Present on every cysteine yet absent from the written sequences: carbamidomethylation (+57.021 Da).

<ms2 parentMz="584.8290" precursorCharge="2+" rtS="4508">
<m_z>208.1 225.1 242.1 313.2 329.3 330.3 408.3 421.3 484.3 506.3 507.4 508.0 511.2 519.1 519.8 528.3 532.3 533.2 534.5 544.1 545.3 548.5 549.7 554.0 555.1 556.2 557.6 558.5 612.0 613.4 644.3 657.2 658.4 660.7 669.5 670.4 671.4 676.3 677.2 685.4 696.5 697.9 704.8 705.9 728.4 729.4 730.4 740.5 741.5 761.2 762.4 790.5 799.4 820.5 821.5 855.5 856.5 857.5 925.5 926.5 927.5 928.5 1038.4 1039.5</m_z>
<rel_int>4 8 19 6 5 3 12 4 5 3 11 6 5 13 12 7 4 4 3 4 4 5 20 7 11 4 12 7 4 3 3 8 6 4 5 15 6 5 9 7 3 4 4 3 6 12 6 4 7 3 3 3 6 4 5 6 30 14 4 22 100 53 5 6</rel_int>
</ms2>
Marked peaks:
208.1  y_2 +GK(+4.03)
408.3  y_4 +SL
507.4  y_5 +V
670.4  y_6 +Y
799.4  y_7 +E
856.5  y_8 +G
927.5  y_9 +A
242.1  b_2 +LQ
313.2  b_3 +A
225.1  b_2-17
644.3  b_6-18
671.4  y_6 M+1
857.5  y_8 M+1
928.5  y_9 M+1
Peptide: LQAGEYVSLGK(+4.03) 0.99
PTMs: a SILAC label on K11 | Chemical formula: C52H81[2H]4N13O17 | Calculated mass: 1167.6437 Da | Mass error: -0.3 ppm | Matched intensity: 48% | Backbone bonds with an ion: 7 of 10 | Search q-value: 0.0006 | Order taken from the database: L1-Q2, S8-L9, G10-K11

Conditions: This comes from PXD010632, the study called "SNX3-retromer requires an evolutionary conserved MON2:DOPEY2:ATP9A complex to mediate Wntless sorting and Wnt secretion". The sample is from Homo sapiens. Protease for the digest: trypsin. The spectra come from LTQ Orbitrap Velos, and fragmentation was by CID. Fragment tolerance: 0.5 m/z.